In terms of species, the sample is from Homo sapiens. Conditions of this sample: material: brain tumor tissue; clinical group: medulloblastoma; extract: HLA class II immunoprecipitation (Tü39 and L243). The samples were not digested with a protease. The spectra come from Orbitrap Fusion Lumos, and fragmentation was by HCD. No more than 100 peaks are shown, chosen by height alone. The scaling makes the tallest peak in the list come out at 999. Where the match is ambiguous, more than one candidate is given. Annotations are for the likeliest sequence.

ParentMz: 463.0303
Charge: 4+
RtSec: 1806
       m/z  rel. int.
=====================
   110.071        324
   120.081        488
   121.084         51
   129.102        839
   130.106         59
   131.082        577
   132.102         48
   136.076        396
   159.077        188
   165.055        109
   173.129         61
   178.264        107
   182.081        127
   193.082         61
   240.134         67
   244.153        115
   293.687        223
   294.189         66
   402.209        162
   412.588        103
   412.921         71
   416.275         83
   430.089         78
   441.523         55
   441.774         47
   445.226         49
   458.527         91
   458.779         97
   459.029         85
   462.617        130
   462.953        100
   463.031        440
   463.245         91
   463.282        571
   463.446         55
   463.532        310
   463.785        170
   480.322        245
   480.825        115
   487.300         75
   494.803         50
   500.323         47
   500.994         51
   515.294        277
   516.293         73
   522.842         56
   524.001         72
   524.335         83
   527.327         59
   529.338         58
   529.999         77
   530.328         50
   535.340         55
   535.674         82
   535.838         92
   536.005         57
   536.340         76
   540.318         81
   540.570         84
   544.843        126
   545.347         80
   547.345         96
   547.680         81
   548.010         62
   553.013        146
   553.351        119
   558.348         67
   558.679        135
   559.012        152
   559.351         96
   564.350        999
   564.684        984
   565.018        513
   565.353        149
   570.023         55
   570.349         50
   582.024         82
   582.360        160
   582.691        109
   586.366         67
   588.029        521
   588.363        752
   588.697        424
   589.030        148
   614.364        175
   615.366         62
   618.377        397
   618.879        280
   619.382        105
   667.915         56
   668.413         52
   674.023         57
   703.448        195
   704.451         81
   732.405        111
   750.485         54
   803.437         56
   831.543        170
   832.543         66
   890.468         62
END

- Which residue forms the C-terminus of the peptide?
  S, that is, serine.

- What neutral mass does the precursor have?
  1848.092 Da, where the mass equals 4 times (m/z − 1.00728).

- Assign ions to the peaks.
  - y2 +SS, 193.082
- y6, 703.448
- y7 +K, 831.543
- y7²⁺, 416.275
- y8²⁺ +K, 480.322
- y9²⁺ +E, 544.843
- y10²⁺ +F, 618.377
- y10³⁺, 412.588
- y11²⁺ +V, 667.915
- y13³⁺ +RI, 535.340
- y14³⁺ +S, 564.350
- y15³⁺ +A, 588.029
- b2 +SA, 159.077
- b4 +SR, 402.209
- b5 +I, 515.294
- b6 +V, 614.364
- b8 +FE, 890.468
- b14³⁺, 553.013
- b15³⁺ +S, 582.024
- y9-H2O²⁺, 535.838
- a2, 131.082
- a5, 487.300
- a6, 586.366
- precursor-H2O⁴⁺, 458.527
- precursor-NH3⁴⁺, 458.779
- precursor⁴⁺, 463.031
- F immonium, 120.081
- F immonium 13C, 121.084
- y10³⁺ 13C, 412.921
- precursor-NH3⁴⁺ 13C, 459.029
- precursor⁴⁺ 13C, 463.282
- precursor⁴⁺ 13C2, 463.532
- precursor⁴⁺ 13C3, 463.785
- y8²⁺ 13C, 480.825
- b5 13C, 516.293
- y13³⁺ 13C, 535.674
- y13³⁺ 13C2, 536.005
- y13³⁺ 13C3, 536.340
- y9²⁺ 13C, 545.347
- b14³⁺ 13C, 553.351
- y14³⁺ 13C, 564.684
- y14³⁺ 13C2, 565.018
- y14³⁺ 13C3, 565.353
- b15³⁺ 13C, 582.360
- b15³⁺ 13C2, 582.691
- y15³⁺ 13C, 588.363
- y15³⁺ 13C2, 588.697
- y15³⁺ 13C3, 589.030
- b6 13C, 615.366
- y10²⁺ 13C, 618.879
- y10²⁺ 13C2, 619.382
- y11²⁺ 13C, 668.413
- y6 13C, 704.451
- y7 13C, 832.543

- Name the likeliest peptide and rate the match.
  #1 SASRIVFEKKLRIKSS, 0.99

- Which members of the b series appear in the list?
  b2, b4, b5, b6, b8, b14 and b15.

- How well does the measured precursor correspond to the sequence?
  By calculation the m/z is 463.0309, which means an error of -1.3 ppm.

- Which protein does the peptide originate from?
  Pigment epithelium-derived factor (SERPINF1, P36955), residues 138 to 153.